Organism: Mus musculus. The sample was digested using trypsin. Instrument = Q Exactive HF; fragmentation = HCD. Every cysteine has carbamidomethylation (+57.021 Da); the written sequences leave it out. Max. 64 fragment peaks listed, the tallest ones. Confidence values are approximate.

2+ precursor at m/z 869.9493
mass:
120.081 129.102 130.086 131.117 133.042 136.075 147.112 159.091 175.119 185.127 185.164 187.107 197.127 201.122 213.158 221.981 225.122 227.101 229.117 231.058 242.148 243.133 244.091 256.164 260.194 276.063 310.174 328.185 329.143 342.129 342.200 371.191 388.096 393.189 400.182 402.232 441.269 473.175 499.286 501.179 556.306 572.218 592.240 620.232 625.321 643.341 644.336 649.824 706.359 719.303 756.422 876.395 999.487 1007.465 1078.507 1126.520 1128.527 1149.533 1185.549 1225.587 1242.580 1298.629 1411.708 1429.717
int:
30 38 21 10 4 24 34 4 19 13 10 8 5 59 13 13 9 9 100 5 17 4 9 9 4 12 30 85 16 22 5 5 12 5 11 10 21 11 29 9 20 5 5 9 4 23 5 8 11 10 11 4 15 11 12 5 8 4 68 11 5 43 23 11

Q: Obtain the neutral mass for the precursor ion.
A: The expression (m/z − 1.00728) × 2 evaluates to 1737.884 Da.

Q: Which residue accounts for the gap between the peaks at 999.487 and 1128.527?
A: Here the gap is 129.040, a match for glutamate (E) with its residue mass of 129.043.

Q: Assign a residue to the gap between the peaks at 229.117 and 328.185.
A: The interval measures 99.068 and matches valine (V), residue mass 99.068.

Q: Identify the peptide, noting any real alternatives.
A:
* DLVLLGEQFREEYK: very strong

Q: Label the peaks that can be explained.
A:
229.12,b2
328.19,b3
1185.55,y9
201.12,a2
1298.63,y10
129.10,y1-H2O
147.11,y1
120.08,imm. F
310.17,y2
136.08,imm. Y
1411.71,y11
441.27,b4
130.09,y1-NH3
999.49,y7
213.16,int LV
1429.72,b12
706.36,y11^2
185.16,int LV-CO
649.82,y10^2
1128.53,y8

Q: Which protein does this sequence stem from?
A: Guanylate cyclase soluble subunit beta-1 (Gucy1b1, O54865), residues 351 to 364.

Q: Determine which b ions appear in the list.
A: b2, b3, b4 and b12.